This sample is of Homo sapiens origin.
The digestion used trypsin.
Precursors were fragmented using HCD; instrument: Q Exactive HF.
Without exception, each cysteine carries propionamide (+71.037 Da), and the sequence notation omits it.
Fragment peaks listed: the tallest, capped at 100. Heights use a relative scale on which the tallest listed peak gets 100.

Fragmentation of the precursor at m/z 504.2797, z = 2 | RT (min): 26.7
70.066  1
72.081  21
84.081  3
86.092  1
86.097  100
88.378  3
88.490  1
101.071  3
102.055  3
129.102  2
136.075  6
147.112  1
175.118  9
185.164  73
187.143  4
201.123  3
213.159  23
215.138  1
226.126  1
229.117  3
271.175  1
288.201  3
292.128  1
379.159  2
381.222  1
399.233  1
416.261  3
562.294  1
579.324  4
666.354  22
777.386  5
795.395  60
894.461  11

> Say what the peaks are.
72.081: immonium V; 86.097: immonium L/I; 101.071: immonium Q; 102.055: immonium E; 136.075: immonium Y; 175.118: y1; 185.164: a2; 201.123: int VE-CO; 213.159: b2; 229.117: int VE; 271.175: y2-NH3; 288.201: y2; 292.128: int YQ; 379.159: int SYQ; 399.233: y3-NH3; 416.261: y3; 562.294: y4-NH3; 579.324: y4; 666.354: y5; 777.386: y6-H2O; 795.395: y6; 894.461: y7

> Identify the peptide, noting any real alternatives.
IVESYQIR
Confidence: 0.99

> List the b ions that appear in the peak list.
b2.

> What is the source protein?
Contactin-1 (CNTN1, Q12860), residues 836 to 843.

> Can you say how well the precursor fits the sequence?
The deviation from the calculated m/z of 504.2796 is +0.1 ppm.